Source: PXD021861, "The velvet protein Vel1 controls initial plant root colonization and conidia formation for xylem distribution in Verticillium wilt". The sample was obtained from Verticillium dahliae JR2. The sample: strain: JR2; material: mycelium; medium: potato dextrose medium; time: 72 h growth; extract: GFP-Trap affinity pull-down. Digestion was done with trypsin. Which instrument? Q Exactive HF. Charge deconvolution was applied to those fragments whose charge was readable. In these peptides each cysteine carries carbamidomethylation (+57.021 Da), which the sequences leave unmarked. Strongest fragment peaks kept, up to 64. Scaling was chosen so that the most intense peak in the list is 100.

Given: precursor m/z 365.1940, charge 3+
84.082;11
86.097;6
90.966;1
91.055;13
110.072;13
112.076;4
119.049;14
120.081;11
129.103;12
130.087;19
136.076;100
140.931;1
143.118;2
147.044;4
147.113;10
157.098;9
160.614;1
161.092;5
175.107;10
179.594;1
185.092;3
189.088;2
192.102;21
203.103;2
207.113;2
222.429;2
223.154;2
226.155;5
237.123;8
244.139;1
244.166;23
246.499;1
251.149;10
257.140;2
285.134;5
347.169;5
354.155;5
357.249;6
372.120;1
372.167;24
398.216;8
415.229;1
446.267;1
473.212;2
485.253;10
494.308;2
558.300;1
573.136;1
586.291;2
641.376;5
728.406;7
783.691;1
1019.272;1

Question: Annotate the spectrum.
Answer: Imm-K-NH3 at 84.082, Imm-L/I at 86.097, Imm-H at 110.072, Imm-F at 120.081, y1-H2O+ at 129.103, y1-NH3+ at 130.087, Imm-Y at 136.076, y1+ at 147.113, internal-TS-CO at 161.092, internal-TT-CO at 175.107, internal-TT-H2O at 185.092, internal-TS at 189.088, internal-TT at 203.103, internal-HL-CO at 223.154, y2-H2O+ at 226.155, a2+ at 237.123, y2+ at 244.166, internal-HL at 251.149, internal-FH-CO at 257.140, internal-FH at 285.134, internal-SFH-H2O at 354.155, y3+ at 357.249, internal-SFH at 372.167, internal-FHL at 398.216, y7++ at 415.229, internal-TSFH at 473.212, internal-SFHL at 485.253, y4+ at 494.308, y5+ at 641.376, y6+ at 728.406

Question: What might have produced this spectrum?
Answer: YTTSFHLPK (secure)

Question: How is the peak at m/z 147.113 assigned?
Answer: The identity of the m/z 147.113 peak is y1+: the last residue (K), charge 1+.

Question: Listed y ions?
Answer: y1, y2, y3, y4, y5, y6 and y7.